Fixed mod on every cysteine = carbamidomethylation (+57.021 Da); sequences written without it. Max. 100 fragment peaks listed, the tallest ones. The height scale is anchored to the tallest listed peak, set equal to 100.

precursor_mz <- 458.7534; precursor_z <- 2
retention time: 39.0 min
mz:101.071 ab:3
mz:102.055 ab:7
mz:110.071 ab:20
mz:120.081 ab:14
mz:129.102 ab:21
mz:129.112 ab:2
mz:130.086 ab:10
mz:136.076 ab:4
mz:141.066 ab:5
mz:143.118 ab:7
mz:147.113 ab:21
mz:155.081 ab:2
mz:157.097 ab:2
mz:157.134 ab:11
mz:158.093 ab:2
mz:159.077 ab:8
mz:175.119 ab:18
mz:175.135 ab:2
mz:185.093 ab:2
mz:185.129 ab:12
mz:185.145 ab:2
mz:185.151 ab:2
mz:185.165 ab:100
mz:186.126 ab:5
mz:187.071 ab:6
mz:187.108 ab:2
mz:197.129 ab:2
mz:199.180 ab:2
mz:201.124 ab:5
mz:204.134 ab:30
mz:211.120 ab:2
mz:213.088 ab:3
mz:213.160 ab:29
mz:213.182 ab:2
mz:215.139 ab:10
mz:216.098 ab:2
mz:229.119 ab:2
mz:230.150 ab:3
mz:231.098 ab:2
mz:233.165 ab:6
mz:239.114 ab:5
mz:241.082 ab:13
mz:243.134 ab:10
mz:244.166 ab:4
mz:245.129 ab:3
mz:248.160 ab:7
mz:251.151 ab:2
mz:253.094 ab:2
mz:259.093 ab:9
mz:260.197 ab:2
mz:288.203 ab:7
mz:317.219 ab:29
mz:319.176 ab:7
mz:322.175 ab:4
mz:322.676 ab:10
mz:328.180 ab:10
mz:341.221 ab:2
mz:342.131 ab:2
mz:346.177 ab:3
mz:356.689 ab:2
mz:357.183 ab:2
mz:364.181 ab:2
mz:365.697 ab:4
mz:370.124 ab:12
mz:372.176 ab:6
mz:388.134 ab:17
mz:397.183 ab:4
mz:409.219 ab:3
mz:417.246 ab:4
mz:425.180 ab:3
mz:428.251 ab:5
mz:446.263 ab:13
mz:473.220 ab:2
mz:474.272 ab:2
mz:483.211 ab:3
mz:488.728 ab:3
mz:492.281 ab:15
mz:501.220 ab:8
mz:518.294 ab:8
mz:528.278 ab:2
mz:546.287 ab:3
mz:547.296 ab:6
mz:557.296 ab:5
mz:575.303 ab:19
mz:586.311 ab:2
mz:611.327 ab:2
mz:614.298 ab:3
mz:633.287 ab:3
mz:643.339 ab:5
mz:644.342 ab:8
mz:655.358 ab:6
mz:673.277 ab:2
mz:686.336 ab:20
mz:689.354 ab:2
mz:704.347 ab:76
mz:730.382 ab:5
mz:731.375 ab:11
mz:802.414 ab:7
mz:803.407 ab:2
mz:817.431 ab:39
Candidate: VLEEELGK
ID confidence: 0.99
Mods: none | Molecular formula: C40H69N9O15 | Mass error: +1.0 ppm | Intensity explained: 60% | Bonds covered: 7 of 7 | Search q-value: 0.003 | Organism: Mus musculus | Order taken from the database: none
Fragment matches:
102.055	imm. E
129.102	y1-H2O
130.086	y1-NH3
147.113	y1
185.165	a2
186.126	y2-H2O
187.108	y2-NH3
204.134	y2
213.160	b2
215.139	int. LE-CO
231.098	int. EE-CO
241.082	int. EE-H2O
243.134	int. LE
259.093	int. EE
317.219	y3
370.124	int. EEE-H2O
372.176	int. LEE
388.134	int. EEE
409.219	y7^2+
428.251	y4-H2O
446.263	y4
501.220	int. LEEE
557.296	y5-H2O
575.303	y5
686.336	y6-H2O
704.347	y6
817.431	y7

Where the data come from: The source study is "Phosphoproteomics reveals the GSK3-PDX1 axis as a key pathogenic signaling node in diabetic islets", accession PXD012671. Species in the dataset: Homo sapiens and Mus musculus. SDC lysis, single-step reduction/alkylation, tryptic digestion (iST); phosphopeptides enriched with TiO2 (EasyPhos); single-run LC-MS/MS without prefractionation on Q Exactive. Sample details: material: pancreatic islets. Digested with trypsin. MS instrument: Q Exactive | fragmentation: HCD.